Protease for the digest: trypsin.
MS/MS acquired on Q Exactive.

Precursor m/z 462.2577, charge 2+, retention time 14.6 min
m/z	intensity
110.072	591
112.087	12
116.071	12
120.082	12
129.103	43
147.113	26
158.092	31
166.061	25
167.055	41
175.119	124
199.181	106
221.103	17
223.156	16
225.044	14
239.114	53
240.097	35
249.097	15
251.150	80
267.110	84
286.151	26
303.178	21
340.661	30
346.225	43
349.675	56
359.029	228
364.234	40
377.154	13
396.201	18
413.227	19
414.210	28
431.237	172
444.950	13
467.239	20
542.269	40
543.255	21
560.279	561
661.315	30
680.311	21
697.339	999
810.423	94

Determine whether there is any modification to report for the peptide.
No, none.

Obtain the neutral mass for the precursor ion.
922.501 Da, i.e. (m/z − 1.00728) × 2.

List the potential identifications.
  LLHEQQR (0.99)

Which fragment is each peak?
110.072 = immonium H | 112.087 = immonium R-NH3 | 158.092 = y1-NH3 | 175.119 = y1 | 199.181 = a2 | 223.156 = internal-LH-CO | 239.114 = internal-HE-CO | 249.097 = internal-HE-H2O | 251.150 = internal-LH | 267.110 = internal-HE | 286.151 = y2-NH3 | 303.178 = y2 | 340.661 = y5-NH3 2+ | 346.225 = b3-H2O | 364.234 = b3 | 413.227 = y3-H2O | 414.210 = y3-NH3 | 431.237 = y3 | 542.269 = y4-H2O | 543.255 = y4-NH3 | 560.279 = y4 | 680.311 = y5-NH3 | 697.339 = y5 | 810.423 = y6

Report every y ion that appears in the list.
y1, y2, y3, y4, y5 and y6.